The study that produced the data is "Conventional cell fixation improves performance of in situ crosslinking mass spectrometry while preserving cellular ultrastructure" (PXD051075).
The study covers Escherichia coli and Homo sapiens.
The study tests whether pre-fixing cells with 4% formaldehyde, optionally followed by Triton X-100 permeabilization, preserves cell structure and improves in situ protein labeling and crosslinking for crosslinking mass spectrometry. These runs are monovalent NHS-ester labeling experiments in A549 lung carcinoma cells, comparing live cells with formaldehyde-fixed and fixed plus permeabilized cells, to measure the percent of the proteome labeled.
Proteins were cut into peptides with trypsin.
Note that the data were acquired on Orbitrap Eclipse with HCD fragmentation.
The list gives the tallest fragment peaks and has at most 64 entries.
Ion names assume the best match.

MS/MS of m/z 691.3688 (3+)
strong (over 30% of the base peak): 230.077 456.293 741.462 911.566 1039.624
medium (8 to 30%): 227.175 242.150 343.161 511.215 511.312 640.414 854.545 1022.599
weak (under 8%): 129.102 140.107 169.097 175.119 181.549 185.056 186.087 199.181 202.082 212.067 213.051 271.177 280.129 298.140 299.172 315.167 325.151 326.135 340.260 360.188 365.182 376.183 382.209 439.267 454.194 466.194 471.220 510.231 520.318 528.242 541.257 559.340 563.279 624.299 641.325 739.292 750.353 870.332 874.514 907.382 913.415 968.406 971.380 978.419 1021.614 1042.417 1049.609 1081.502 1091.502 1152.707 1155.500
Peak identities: 175.12: y1, 750.35: y6, 913.42: y7, 1081.50: y9, 541.26: y9(2+), 874.51: b8-H2O
Best match: K[+56.0262]VTHAVVTVPAYFNDAQR (35%)
Observed mass: 2071.085 Da